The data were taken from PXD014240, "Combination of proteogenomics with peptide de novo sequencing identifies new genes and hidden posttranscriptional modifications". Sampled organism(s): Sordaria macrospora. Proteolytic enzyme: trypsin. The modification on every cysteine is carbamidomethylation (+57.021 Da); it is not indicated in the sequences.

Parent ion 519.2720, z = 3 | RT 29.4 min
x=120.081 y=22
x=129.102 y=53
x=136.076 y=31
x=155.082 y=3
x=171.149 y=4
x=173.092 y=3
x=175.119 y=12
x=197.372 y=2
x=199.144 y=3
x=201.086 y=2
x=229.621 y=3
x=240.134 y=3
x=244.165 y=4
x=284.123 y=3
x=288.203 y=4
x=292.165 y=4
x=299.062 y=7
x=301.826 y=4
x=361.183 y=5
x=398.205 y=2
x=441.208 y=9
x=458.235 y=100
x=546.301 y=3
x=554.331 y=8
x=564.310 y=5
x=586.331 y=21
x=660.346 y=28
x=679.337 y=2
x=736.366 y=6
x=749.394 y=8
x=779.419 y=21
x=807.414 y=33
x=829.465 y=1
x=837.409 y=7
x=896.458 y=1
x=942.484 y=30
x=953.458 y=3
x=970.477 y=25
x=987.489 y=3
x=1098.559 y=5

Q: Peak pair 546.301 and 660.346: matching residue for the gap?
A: The step is 114.045; asparagine (N) has residue mass 114.043 and matches it.

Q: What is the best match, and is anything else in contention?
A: FREINFYKPGER
Match probability: 0.99
Runners-up: -

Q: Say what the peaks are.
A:
175.119 → y1
361.183 → y3
458.235 → y4
229.621 → y4²⁺
586.331 → y5
749.394 → y6
896.458 → y7
546.301 → b4
660.346 → b5
807.414 → b6
970.477 → b7
441.208 → y4-NH3
953.458 → b7-NH3
779.419 → a6
942.484 → a7
155.082 → int PG
284.123 → int PGE
292.165 → int YK
120.081 → imm F
136.076 → imm Y

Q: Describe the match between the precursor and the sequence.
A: Since the calculated m/z is 519.2720, the error works out to -0.1 ppm.

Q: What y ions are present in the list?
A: y1, y3, y4, y5, y6 and y7.

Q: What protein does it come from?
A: xanthine dehydrogenase (SMACR_04084, A0A8S8ZLZ7), residues 967 to 978.